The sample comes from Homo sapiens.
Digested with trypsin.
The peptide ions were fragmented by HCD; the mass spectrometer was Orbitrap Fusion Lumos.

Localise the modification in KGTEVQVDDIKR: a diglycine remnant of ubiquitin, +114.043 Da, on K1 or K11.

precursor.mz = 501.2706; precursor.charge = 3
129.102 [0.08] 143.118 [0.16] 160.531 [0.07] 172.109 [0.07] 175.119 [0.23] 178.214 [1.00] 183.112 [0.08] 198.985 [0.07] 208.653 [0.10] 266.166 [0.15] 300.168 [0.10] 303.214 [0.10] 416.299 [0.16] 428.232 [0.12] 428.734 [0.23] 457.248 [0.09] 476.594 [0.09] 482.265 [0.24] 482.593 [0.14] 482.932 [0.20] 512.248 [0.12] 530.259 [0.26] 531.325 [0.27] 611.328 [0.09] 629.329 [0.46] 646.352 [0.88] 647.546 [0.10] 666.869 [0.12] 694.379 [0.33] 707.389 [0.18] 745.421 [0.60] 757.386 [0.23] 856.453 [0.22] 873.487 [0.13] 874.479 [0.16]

The modification sits at K1, so the peptide is K(+114.04)GTEVQVDDIKR. b(5)+ at 629.329, y(5)+ at 646.352 and y(6)+ at 745.421 can be explained by K1 but not by K11.

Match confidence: secure, 99%
Peaks accounted for: 646.352 y(5)+, 745.421 y(6)+, 629.329 b(5)+, 531.325 y(4)+, 530.259 b(4)+, 757.386 b(6)+, 175.119 y(1)+, 428.734 b(7)++, 856.453 b(7)+, 416.299 y(3)+, 266.166 y(4)++, 873.487 y(7)+, 512.248 b(4)-H2O+, 208.653 y(3)++, 303.214 y(2)+, 300.168 b(2)+